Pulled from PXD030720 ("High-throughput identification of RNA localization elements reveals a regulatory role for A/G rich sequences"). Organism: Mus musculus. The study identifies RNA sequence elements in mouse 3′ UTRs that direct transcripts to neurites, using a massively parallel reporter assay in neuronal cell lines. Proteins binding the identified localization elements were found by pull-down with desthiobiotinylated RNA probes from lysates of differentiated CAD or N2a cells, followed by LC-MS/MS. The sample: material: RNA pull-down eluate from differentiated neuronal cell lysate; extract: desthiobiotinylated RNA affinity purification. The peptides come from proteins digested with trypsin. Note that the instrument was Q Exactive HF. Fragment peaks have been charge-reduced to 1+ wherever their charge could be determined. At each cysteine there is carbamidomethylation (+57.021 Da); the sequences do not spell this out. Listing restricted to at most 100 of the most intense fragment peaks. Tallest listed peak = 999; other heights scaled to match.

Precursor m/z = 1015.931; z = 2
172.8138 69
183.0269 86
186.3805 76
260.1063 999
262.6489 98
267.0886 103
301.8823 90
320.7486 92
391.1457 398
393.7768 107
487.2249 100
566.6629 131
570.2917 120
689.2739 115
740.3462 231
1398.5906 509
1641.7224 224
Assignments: y6 = 740.3462, y12 = 1398.5906, b2 = 260.1063, b3 = 391.1457
Peptide call: MQMLEDEDDLAYAETEK (prob. 90%)
Mods: none | Chemical formula: C84H131N19O35S2 | Explained intensity: 60% | Backbone bonds with an ion: 4 of 16 | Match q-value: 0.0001 | Organism: Mus musculus | Observed mass: 2029.847 Da